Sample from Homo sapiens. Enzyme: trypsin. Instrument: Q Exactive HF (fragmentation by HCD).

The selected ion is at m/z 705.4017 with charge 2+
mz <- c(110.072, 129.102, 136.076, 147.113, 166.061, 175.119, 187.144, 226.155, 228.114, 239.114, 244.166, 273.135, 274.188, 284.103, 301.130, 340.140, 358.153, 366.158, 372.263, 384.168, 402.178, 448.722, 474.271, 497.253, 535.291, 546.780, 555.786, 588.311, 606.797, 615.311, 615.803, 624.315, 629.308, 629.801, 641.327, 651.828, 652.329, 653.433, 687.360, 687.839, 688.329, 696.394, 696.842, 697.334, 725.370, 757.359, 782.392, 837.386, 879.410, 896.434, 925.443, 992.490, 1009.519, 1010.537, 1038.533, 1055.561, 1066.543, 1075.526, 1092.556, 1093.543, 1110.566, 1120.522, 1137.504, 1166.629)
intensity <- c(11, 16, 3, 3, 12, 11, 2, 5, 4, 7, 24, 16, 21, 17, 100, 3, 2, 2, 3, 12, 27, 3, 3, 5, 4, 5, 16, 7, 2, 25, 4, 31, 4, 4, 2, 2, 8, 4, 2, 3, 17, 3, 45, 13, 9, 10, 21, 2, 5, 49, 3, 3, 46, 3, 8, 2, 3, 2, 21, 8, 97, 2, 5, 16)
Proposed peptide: LSGNNRDPALKPK (0.90)
Formula: C60H104N20O19
Calculated mass: 1408.7787 Da
Mass error: +7.2 ppm
Intensity explained: 16%
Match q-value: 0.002
Precursor neutral mass: 1408.789 Da
Residues whose order the peaks leave open: L1-D7, P8-A9
Ions assigned: 129.102: y1-18 | 147.113: y1 | 226.155: y2-18 | 244.166: y2 | 372.263: y3 | 624.315: b6-18 | 653.433: y6 | 696.394: precursor-18^2 | 757.359: b7 | 837.386: b8-17 | 925.443: b9 | 1010.537: a10 | 1038.533: b10 | 1166.629: b11